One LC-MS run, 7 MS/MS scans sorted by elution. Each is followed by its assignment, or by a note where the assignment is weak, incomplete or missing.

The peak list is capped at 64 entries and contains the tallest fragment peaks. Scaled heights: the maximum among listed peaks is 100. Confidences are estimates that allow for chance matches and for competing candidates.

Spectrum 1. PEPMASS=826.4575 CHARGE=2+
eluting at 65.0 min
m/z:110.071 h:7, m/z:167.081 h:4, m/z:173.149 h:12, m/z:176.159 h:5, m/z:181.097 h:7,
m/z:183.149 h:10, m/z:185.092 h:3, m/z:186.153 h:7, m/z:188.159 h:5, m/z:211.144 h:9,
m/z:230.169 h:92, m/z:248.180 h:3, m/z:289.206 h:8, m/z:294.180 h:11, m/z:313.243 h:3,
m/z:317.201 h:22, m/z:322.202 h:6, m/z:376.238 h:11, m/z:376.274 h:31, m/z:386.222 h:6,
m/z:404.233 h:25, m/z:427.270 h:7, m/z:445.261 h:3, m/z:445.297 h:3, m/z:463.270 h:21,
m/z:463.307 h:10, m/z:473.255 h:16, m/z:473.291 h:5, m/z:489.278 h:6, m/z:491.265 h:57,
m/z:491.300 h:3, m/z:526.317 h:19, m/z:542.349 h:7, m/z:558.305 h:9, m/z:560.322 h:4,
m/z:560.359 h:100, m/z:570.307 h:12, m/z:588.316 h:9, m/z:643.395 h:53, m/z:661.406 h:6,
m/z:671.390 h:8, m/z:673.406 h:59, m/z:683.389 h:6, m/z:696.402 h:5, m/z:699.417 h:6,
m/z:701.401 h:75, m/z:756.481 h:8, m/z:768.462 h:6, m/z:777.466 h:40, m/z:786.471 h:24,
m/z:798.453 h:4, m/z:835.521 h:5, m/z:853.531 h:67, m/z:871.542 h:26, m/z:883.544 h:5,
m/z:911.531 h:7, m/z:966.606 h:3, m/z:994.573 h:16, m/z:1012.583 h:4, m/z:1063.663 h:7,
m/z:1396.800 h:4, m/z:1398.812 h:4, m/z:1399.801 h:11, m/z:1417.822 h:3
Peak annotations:
376.274 y1+ +K(+229.16)
463.307 y2+ +S
560.359 y3+ +P
317.201 b1+ +(+229.16)-S
404.233 b2+ +S
491.265 b3+ +S
588.316 b4+ +P
701.401 b5+ +I
798.453 b6+ +P
911.531 b7+ +L
445.297 y2-H2O+
542.349 y3-H2O+
643.395 y4-H3PO4+
756.481 y5-H3PO4+
853.531 y6-H3PO4+
427.270 y6-H3PO4++
966.606 y7-H3PO4+
1063.663 y8-H3PO4+
386.222 b2-H2O+
473.255 b3-H2O+
570.307 b4-H2O+
683.389 b5-H2O+
994.573 b8-H3PO4+
289.206 a1+
376.238 a2+
463.270 a3+
560.322 a4+
673.406 a5+
883.544 a7+
777.466 parent-H3PO4++
167.081 int(SP-H2O)
183.149 int(PI-CO)
185.092 int(SP)
211.144 int(PI)
230.169 whole tag
Possible sequences:
- (+229.16)-SSSPIPLT(+79.97)PSK(+229.16)	99%
Formula: C65[13C]8H125N14[15N]2O24P | Bond coverage: 10 of 10 | Source protein: MSL complex subunit 3 (MSL3, Q8N5Y2) | Location: 398-408

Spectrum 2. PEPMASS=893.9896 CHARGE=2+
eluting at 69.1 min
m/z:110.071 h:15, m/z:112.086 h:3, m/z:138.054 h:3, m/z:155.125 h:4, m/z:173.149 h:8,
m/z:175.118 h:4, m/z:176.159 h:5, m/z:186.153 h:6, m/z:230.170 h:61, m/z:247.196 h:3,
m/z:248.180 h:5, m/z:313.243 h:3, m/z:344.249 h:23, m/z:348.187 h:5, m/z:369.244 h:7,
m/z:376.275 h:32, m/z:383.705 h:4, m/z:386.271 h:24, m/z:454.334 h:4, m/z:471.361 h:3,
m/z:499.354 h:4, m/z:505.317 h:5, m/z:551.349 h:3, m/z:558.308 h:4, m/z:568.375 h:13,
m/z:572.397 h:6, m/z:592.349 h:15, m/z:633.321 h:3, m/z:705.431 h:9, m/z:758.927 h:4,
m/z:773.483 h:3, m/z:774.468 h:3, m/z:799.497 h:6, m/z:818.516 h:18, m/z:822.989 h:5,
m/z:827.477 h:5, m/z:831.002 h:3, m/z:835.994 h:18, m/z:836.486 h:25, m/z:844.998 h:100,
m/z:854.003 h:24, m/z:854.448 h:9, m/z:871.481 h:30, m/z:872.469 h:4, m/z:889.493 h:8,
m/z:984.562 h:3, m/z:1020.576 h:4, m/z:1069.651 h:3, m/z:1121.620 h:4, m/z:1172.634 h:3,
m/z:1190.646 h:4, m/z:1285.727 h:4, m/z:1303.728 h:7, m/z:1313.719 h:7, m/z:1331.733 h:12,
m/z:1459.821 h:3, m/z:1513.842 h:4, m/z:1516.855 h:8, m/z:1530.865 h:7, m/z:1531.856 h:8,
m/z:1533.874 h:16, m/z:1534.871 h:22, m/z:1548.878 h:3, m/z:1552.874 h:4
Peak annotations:
376.275 y1+ +K(+229.16)
505.317 y2+ +E
592.349 y3+ +S
705.431 y4+ +L
818.516 y5+ +I
1020.576 y7+ +SD
1121.620 y8+ +T
386.271 b1+ +(+229.16)-R
499.354 b2+ +I
1190.646 y9-H3PO4+
1303.728 y10-H3PO4+
568.375 b3-H3PO4+
871.481 b6-H3PO4+
984.562 b7-H3PO4+
633.321 b9-NH3++
1313.719 b10-H3PO4+
471.361 a2+
844.998 parent-H3PO4++
112.086 R-NH3 immonium
230.170 whole tag
Possible sequences:
- (+229.16)-RIS(+79.97)TSDILSEK(+229.16)	95%
Formula: C68[13C]8H134N17[15N]2O27P | Bond coverage: 9 of 10 | Source protein: Zinc finger C3H1 domain-containing protein (ZFC3H1, O60293) | Location: 350-360

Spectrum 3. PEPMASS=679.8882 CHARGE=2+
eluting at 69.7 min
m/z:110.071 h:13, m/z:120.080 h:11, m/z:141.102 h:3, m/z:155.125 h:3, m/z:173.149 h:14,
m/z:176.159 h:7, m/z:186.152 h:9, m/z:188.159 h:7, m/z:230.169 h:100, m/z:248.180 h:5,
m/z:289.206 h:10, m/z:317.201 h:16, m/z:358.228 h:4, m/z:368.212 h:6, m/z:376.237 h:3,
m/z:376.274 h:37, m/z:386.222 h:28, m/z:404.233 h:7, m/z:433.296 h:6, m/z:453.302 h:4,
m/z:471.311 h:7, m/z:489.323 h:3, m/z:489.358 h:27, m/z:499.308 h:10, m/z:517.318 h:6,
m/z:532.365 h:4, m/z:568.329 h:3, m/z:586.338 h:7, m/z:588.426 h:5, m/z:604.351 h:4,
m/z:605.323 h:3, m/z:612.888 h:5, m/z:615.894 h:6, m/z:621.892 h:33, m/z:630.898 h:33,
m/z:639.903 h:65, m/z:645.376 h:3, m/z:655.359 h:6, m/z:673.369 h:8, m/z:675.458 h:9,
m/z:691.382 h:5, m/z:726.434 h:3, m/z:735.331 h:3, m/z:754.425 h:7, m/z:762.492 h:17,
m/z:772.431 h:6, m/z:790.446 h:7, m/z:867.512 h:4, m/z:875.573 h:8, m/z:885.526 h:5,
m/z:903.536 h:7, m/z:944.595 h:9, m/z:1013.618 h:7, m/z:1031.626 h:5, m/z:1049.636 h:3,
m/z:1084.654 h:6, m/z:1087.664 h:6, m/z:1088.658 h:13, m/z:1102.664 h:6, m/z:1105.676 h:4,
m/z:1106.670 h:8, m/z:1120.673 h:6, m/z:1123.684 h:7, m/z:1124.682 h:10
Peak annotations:
376.274 y1+ +K(+229.16)
489.358 y2+ +L
588.426 y3+ +V
675.458 y4+ +S
762.492 y5+ +S
875.573 y6+ +I
317.201 b1+ +(+229.16)-S
944.595 y7-H3PO4+
386.222 b2-H3PO4+
499.308 b3-H3PO4+
586.338 b4-H3PO4+
673.369 b5-H3PO4+
772.431 b6-H3PO4+
885.526 b7-H3PO4+
289.206 a1+
630.898 parent-H3PO4++
230.169 whole tag
Possible sequences:
- (+229.16)-SS(+79.97)ISSVLK(+229.16)	65%
- (+229.16)-SSIS(+79.97)SVLK(+229.16)	25%
Same sequence; the site is what is uncertain.

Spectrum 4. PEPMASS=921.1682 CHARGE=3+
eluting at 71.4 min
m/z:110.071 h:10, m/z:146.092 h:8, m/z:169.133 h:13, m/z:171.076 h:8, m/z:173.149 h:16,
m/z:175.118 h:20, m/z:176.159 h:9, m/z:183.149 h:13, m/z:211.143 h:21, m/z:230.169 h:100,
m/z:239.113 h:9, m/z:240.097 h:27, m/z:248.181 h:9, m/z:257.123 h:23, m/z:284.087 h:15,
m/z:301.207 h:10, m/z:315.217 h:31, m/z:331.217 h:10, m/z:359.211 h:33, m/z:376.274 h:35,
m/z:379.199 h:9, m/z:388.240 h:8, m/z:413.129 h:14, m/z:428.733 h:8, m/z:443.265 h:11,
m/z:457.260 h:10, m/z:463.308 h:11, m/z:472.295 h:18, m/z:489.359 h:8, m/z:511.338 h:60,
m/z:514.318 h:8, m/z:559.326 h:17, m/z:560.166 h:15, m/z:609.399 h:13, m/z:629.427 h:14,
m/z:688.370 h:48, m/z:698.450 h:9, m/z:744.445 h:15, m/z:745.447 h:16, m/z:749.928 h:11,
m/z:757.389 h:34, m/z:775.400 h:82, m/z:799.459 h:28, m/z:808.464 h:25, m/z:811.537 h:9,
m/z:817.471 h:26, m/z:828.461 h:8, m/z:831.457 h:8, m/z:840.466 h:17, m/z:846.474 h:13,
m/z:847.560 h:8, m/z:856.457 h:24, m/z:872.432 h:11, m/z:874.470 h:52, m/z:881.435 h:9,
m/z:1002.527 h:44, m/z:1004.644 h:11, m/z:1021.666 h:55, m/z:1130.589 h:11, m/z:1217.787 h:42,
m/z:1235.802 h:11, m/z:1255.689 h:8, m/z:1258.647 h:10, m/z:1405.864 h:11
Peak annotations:
175.118 y1+ +R
629.427 y3+ +PK(+229.16)
315.217 y3++
359.211 b1+ +(+229.16)-E
472.295 b2+ +L
559.326 b3+ +S
688.370 b4+ +E
775.400 b5+ +S
874.470 b6+ +V
1002.527 b7+ +Q
1130.589 b8+ +Q
1258.647 b9+ +Q
698.450 y4-H3PO4+
811.537 y5-H3PO4+
1021.666 y7-H3PO4+
511.338 y7-H3PO4++
1217.787 y9-H3PO4+
609.399 y9-H3PO4++
1405.864 y11-H3PO4+
757.389 b5-H2O+
856.457 b6-H2O+
331.217 a1+
846.474 a6+
183.149 int(PL-CO)
211.143 int(PL)
257.123 int(QQ)
230.169 whole tag
Possible sequences:
- (+229.16)-ELSESVQQQSTPVPLIS(+79.97)PK(+229.16)R	99%
Formula: C112[13C]8H204N29[15N]2O40P | Bond coverage: 11 of 19 | Source protein: MYND-type zinc finger-containing chromatin reader ZMYND8 (ZMYND8, Q9ULU4) | Location: 531-550

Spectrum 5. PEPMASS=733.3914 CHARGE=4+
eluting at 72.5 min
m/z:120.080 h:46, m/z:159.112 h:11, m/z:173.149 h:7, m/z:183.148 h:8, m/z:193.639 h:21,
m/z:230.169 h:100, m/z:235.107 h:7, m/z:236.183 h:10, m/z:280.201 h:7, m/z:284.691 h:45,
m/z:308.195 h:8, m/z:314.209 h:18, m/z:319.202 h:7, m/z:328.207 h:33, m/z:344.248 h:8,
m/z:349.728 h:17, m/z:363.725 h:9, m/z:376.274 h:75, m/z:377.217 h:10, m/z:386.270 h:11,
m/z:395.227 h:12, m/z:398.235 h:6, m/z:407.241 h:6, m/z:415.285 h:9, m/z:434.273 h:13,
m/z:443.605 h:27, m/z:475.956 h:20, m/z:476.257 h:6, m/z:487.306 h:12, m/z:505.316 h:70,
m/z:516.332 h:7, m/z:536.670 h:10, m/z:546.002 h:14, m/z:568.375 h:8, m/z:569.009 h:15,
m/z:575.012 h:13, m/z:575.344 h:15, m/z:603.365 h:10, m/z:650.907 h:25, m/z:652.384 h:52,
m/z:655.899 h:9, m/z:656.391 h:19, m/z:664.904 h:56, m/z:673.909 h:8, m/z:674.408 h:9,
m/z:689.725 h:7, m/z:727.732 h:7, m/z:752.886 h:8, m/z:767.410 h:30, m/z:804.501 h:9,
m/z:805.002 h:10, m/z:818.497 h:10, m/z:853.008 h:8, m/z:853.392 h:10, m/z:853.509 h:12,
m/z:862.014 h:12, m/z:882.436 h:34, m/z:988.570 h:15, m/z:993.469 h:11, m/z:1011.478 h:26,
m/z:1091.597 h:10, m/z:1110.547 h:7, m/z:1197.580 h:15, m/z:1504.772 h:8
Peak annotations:
376.274 y1+ +K(+229.16)
505.316 y2+ +E
652.384 y3+ +F
767.410 y4+ +D
882.436 y5+ +D
1011.478 y6+ +E
1110.547 y7+ +V
1197.580 y8+ +S
1504.772 y11+ +PPL
752.886 y11++
386.270 b1+ +(+229.16)-R
193.639 b1++
487.306 y2-H2O+
993.469 y6-H2O+
568.375 b3-H3PO4+
284.691 b3-H3PO4++
328.207 b4-H3PO4++
363.725 b5-H3PO4++
407.241 b6-H3PO4++
664.904 b9-H3PO4++
818.497 b12-H3PO4++
862.014 b13-H3PO4++
308.195 int(PPL)
395.227 int(PPLS)
415.285 int(GK(+229.16))
516.332 int(TGK(+229.16))
603.365 int(STGK(+229.16))
120.080 F immonium
230.169 whole tag
Possible sequences:
- (+229.16)-RLS(+79.97)SASTGK(+229.16)PPLSVEDDFEK(+229.16)	95%
Formula: C117[13C]12H212N28[15N]3O43P | Bond coverage: 10 of 19

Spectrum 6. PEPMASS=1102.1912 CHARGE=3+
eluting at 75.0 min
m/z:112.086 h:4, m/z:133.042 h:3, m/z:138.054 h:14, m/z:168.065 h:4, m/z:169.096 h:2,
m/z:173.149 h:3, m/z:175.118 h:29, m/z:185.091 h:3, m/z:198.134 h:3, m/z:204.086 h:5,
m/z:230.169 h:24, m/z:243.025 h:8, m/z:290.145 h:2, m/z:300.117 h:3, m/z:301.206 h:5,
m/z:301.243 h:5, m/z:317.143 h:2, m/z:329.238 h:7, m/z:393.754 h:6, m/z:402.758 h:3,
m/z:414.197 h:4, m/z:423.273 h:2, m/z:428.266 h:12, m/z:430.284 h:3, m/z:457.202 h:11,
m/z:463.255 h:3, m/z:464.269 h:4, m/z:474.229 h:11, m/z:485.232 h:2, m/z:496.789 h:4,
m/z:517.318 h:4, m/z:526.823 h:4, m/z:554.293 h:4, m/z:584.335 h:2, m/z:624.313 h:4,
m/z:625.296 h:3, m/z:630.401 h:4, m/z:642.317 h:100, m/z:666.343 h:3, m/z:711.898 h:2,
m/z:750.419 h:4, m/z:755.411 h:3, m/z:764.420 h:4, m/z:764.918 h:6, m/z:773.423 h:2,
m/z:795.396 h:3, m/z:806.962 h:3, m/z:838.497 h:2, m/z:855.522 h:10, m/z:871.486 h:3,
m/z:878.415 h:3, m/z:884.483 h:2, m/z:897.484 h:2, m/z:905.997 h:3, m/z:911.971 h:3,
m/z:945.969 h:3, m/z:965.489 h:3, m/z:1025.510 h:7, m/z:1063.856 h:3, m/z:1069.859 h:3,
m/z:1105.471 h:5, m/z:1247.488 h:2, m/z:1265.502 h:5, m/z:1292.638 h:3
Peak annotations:
175.118 y1+ +R
290.145 y2+ +D
474.229 y4+ +PS
642.317 y6+ +PA
1105.471 y11+
1265.502 y12+ +C(+57.02)
329.238 b1+ +(+229.16)-V
430.284 b2+ +T
517.318 b3+ +S
630.401 b4+ +L
393.754 b5++ +R
554.293 b8++ +S(+79.97)PG
457.202 y4-NH3+
624.313 y6-H2O+
625.296 y6-NH3+
1247.488 y12-H2O+
855.522 b6-H3PO4+
428.266 b6-H3PO4++
584.335 b10-H3PO4++
764.420 b14-H3PO4++
871.486 b16-H3PO4++
301.243 a1+
169.096 int(PA)
185.091 int(PS)
300.117 int(SDP)
112.086 R-NH3 immonium
133.042 C(cam) immonium
230.169 whole tag
764.918 b14-H3PO4++ isotope
Possible sequences:
- (+229.16)-VTSLRS(+79.97)PGASVSSSLTSLC(+57.02)SSSSDPAPSDR	98%
Formula: C128[13C]4H224N38[15N]O55PS | Bond coverage: 12 of 29 | Source protein: NHS-like protein 3 (NHSL3, Q9P206) | Location: 557-586

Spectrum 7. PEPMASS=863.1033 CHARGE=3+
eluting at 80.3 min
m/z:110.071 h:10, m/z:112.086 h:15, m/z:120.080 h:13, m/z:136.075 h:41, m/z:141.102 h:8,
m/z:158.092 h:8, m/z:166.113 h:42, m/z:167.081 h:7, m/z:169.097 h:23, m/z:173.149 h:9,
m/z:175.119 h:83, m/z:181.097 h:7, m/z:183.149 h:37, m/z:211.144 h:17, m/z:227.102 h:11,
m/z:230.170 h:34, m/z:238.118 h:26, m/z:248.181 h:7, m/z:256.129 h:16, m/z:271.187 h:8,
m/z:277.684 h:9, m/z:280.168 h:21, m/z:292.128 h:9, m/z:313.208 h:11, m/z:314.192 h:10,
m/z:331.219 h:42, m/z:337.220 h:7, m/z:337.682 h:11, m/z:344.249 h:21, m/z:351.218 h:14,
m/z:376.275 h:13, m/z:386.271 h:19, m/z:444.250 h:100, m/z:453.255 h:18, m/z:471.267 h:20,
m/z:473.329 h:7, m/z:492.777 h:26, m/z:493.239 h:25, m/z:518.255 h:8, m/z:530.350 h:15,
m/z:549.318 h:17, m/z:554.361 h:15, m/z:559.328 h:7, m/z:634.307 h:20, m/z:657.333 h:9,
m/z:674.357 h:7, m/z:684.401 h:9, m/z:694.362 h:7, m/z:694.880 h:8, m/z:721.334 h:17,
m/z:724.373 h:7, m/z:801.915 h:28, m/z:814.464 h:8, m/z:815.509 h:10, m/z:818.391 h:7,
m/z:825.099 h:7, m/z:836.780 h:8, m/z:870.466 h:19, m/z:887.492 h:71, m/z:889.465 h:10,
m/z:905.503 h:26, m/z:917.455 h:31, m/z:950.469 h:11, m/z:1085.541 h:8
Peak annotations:
175.119 y1+ +R
331.219 y2+ +R
166.113 y2++
559.328 y4+ +ID
280.168 y4++
674.357 y5+ +D
337.682 y5++
801.915 y14++
386.271 b1+ +(+229.16)-R
493.239 b6++
158.092 y1-NH3+
313.208 y2-H2O+
314.192 y2-NH3+
657.333 y5-NH3+
554.361 b3-H3PO4+
277.684 b3-H3PO4++
351.218 b4-H3PO4++
887.492 b6-H3PO4+
444.250 b6-H3PO4++
492.777 b7-H3PO4++
549.318 b8-H3PO4++
694.880 b10-H3PO4++
183.149 int(PI-CO)
211.144 int(PI)
292.128 int(YQ)
112.086 R-NH3 immonium
120.080 F immonium
136.075 Y immonium
230.170 whole tag
Possible sequences:
- (+229.16)-RVS(+79.97)FADPIYQAGLADDIDRR	99%
Formula: C107[13C]4H177N31[15N]O37P | Bond coverage: 6 of 19 | Source protein: Telomere-associated protein RIF1 (RIF1, Q5UIP0) | Location: 2203-2222

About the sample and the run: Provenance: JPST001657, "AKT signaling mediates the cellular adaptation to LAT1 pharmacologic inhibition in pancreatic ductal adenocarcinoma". Sample from Homo sapiens. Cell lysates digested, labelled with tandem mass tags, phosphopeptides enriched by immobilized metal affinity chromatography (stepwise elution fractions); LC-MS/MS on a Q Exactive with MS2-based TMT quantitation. The protein sample was treated with trypsin for digestion. MS instrument: Q Exactive.